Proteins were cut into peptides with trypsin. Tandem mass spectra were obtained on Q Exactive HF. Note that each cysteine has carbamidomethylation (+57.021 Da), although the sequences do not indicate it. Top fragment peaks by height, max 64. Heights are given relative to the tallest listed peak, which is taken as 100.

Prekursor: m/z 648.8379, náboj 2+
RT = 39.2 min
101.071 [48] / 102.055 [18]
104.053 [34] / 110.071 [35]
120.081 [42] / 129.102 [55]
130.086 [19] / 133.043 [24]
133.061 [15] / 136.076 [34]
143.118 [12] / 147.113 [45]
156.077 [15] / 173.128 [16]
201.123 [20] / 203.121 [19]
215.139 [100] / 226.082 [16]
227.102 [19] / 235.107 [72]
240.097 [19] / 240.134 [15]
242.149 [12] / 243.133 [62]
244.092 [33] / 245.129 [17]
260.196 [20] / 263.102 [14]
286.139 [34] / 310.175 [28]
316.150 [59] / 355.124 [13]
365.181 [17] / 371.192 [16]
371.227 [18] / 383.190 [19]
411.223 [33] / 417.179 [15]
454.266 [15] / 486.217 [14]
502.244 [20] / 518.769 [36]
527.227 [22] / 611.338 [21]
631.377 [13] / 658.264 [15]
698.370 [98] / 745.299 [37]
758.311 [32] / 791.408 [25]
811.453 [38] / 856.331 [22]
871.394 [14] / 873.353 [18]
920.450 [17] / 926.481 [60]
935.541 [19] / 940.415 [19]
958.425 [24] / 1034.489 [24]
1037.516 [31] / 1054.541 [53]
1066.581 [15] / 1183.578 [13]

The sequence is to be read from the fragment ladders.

In neutral form, the 2+ precursor at m/z 648.8379 has a mass of 1295.661 Da.

We read the y series from the C-terminus, starting from water plus a proton (19.018):
y1 147.113: +128.095 = K
y2 310.175: +163.062 = Y
y3 411.223: +101.048 = T
y5 611.338: +200.115 = perhaps L/I + S, or T + V (order unknown)
y6 698.370: +87.032 = S
y7 811.453: +113.083 = L/I
y8 926.481: +115.028 = D
y9 1054.541: +128.060 = Q
y10 1183.578: +129.037 = E
Delta (MH+ - last y): 113.09 = L/I

b-ion ladder, read starting at the N-terminus, from a single proton (1.007):
b2 243.133: +242.126 = perhaps E + L/I, or K + N (order unknown)
b3 371.192: +128.059 = Q
b4 486.217: +115.025 = D

These steps get as far as LEQDLS[200.115]TYK, leaving the gaps open. L stands for leucine or isoleucine, which have the same mass.

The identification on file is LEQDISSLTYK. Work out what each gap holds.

SL weighs 200.116, for the gap of 200.115.
Its calculated mass is 1295.661 Da, and the precursor gives 1295.661.

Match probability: 0.99
Assigned peaks: 101.071 = Imm-Q, 102.055 = Imm-E, 129.102 = y1-H2O+, 130.086 = y1-NH3+, 136.076 = Imm-Y, 147.113 = y1+, 215.139 = a2+, 243.133 = b2+, 310.175 = y2+, 316.150 = internal DIS, 371.192 = b3+, 411.223 = y3+, 486.217 = b4+, 518.769 = y9-H2O++, 611.338 = y5+, 698.370 = y6+, 811.453 = y7+, 926.481 = y8+, 1037.516 = y9-NH3+, 1054.541 = y9+, 1183.578 = y10+